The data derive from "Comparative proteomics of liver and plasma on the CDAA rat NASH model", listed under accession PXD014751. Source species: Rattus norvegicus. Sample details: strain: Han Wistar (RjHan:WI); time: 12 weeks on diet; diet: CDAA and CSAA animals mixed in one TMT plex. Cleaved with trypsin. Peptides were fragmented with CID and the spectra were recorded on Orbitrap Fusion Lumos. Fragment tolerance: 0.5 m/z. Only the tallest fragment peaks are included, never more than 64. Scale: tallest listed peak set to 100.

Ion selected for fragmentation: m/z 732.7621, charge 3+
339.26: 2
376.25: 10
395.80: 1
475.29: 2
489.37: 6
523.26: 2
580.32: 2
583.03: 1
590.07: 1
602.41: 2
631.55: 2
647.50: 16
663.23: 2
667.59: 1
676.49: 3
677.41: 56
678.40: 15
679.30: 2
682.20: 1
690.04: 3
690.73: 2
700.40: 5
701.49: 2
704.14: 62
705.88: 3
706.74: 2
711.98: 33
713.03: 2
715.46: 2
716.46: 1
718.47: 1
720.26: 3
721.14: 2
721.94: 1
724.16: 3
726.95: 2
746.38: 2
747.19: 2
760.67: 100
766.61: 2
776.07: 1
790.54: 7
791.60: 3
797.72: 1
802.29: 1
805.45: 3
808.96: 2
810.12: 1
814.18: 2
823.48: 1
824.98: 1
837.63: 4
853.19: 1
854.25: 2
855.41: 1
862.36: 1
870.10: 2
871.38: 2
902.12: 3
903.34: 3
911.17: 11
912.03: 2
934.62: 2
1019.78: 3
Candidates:
1) [TMT6plex]-HVIGGAAVTEEIIPGFK[TMT6plex]: 0.99
Modifications: a TMT 6/10/11-plex tag on the N-terminus and a TMT 6/10/11-plex tag on K17 | Formula: C96[13C]8H168N22[15N]2O27 | Calculated monoisotopic mass: 2195.2720 Da | Precursor error: -3.4 ppm | Explained intensity: 69% | Bonds covered: 5 of 16 | From protein: Pyridine nucleotide-disulfide oxidoreductase domain-containing protein 2 (Pyroxd2, Q68FT3) | Location: 67-83 | Taxon: Rattus norvegicus
Peaks accounted for: y1 at 376.25, b11^2+ at 647.50, y4 at 677.41, y4 iso1 at 678.40, b12^2+ at 704.14, b6-H2O at 746.38, b13^2+ at 760.67, y5 at 790.54, y5 iso1 at 791.60, b15^2+ at 837.63, b16-H2O^2+ at 902.12, b16^2+ at 911.17